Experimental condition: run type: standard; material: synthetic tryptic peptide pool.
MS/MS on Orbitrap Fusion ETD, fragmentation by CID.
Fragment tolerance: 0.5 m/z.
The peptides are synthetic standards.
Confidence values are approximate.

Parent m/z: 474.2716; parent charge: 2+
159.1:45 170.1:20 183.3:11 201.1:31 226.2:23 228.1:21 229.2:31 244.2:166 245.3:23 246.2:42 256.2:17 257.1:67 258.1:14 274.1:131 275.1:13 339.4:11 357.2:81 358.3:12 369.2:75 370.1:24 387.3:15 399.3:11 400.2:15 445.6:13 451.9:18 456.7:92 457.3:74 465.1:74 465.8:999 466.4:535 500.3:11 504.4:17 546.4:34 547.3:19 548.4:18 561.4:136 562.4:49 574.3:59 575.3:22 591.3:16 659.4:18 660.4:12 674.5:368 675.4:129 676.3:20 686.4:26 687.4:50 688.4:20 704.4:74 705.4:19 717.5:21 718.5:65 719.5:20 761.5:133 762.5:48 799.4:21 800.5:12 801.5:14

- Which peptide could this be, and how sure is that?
  WSLGFIPK
Match probability: 0.99

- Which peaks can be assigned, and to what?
  244.2 = y2 +PK, 357.2 = y3 +I, 561.4 = y5 +GF, 674.5 = y6 +L, 761.5 = y7 +S, 274.1 = b2 +WS, 704.4 = b6, 226.2 = y2-18, 369.2 = b3-18, 686.4 = b6-18, 246.2 = a2, 358.3 = y3 13C, 370.1 = b3-18 13C, 562.4 = y5 13C, 675.4 = y6 13C, 705.4 = b6 13C, 762.5 = y7 13C

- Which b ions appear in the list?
  b2 and b6.

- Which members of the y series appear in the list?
  y2, y3, y5, y6 and y7.

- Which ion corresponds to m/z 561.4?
  mz=561.4; ion=y5; description=the last 5 residues (GFIPK), charge 1+